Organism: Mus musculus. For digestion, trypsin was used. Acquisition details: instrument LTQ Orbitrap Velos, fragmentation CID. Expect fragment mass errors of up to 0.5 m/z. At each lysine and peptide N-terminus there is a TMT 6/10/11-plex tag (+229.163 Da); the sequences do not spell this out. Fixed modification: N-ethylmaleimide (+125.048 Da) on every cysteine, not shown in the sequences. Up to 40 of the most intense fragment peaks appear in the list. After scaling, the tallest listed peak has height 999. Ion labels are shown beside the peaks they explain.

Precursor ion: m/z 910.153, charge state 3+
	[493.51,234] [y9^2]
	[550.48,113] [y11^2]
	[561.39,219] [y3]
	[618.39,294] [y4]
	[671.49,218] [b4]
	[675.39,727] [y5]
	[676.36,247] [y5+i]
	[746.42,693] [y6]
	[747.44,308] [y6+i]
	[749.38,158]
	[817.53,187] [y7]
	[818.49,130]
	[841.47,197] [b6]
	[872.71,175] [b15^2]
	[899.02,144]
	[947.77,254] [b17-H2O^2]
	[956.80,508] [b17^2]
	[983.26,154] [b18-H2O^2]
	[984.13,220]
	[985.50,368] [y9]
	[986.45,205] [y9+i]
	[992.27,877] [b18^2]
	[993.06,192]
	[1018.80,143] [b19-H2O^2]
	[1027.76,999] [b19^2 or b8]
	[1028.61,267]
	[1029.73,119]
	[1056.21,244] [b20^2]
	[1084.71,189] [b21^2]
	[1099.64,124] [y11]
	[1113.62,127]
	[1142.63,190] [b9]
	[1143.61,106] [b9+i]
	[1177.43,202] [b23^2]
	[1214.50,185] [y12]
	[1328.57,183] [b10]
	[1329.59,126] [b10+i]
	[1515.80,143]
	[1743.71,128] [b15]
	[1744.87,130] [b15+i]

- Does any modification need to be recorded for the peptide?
  Modifications to report: none.

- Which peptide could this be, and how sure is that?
  IQSLGLGEDWSVDGGPAAAGGGQK
Match confidence: 99%

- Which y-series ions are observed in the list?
  y3, y4, y5, y6, y7, y9, y11 and y12.

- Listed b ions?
  b4, b6, b9, b10, b15, b17, b18, b20, b21 and b23.